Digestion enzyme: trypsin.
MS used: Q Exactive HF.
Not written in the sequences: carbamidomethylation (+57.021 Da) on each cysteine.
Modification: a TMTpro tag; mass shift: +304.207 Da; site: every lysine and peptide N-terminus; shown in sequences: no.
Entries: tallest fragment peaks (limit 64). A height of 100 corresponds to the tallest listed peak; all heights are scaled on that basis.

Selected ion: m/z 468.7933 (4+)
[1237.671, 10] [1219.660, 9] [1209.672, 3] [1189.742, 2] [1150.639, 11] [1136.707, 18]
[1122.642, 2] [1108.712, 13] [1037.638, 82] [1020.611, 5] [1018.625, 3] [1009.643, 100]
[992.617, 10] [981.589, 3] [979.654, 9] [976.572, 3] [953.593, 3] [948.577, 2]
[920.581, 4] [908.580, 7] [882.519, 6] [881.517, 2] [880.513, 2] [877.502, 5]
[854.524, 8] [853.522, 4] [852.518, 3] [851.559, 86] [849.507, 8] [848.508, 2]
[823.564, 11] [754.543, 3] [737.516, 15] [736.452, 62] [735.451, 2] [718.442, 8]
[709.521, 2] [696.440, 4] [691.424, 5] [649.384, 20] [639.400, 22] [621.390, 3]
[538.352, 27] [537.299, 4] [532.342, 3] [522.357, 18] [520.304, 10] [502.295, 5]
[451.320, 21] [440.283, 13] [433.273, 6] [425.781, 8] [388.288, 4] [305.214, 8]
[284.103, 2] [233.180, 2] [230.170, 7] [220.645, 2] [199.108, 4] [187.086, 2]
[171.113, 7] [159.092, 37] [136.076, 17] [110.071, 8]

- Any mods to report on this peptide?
  No, nothing to report.

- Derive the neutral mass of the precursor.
  1871.144 Da, obtained as 4 × (m/z − 1.00728).

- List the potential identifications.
  - KNWVPTSK: confident

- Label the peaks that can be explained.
  y1 = 451.320; y2 = 538.352; y3 = 639.400; y4 = 736.452; b1 = 737.516; b2 = 851.559; b3 = 1037.638; b4 = 1136.707; y3-H2O = 621.390; y4-H2O = 718.442; y6-H2O++ = 502.295; b3-NH3 = 1020.611; a1 = 709.521; a2 = 823.564; a3 = 1009.643; a4 = 1108.712; int. PT-CO = 171.113; int. PT = 199.108; immonium W = 159.092; tag ion = 305.214

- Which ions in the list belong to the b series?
  b1, b2, b3 and b4.